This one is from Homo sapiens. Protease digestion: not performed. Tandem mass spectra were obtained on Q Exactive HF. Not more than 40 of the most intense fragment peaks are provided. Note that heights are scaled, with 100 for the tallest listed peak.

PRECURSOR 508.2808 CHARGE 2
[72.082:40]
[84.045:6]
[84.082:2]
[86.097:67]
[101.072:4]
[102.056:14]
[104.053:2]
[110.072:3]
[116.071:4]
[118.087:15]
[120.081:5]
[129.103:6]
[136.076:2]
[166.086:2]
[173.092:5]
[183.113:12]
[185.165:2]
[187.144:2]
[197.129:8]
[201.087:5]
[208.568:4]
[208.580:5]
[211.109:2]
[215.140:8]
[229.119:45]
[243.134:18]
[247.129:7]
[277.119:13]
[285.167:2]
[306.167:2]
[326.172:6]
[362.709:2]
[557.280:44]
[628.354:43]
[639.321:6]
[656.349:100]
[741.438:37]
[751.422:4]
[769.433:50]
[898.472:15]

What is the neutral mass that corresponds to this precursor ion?
1014.547 Da, the result of (m/z minus 1.00728) times 2.

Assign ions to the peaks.
mz,ion
72.082,Imm-V
84.045,Imm-E-H2O
86.097,Imm-L/I
101.072,a1
102.056,Imm-E
118.087,y1
215.140,internal LE-CO
229.119,y2-H2O
243.134,internal LE
247.129,y2
285.167,b2
557.280,b5
628.354,a6
639.321,b6-NH3
656.349,b6
741.438,a7
751.422,b7-H2O
769.433,b7
898.472,b8

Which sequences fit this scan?
QRSGQVLEV [99%]

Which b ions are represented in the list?
b2, b5, b6, b7 and b8.

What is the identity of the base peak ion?
That's b6 at m/z 656.349, in other words the first 6 residues (QRSGQV), charge 1+.

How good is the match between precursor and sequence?
The expected m/z is 508.2802, making the error +1.2 ppm.